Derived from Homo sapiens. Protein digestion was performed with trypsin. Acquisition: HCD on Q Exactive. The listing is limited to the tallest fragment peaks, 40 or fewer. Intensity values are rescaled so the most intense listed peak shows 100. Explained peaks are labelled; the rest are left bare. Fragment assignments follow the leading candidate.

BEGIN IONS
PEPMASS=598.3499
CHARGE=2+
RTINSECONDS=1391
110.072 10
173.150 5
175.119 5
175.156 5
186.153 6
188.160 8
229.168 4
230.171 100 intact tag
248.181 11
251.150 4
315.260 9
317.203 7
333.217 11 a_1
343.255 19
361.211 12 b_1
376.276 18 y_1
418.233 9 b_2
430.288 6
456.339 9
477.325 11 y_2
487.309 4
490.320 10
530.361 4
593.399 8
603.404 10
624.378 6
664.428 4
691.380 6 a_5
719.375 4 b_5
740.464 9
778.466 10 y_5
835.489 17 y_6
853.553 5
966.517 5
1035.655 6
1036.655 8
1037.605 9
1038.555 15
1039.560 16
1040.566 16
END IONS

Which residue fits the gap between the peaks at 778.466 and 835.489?
A residue mass of 57.021, that of glycine (G), matches the observed gap of 57.023.

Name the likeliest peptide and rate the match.
(+229.16)-MGPGFTK(+229.16)
Estimated probability: 95%

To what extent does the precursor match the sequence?
Calculated m/z: 598.3491; error: +1.3 ppm.

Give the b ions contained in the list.
b1, b2 and b5.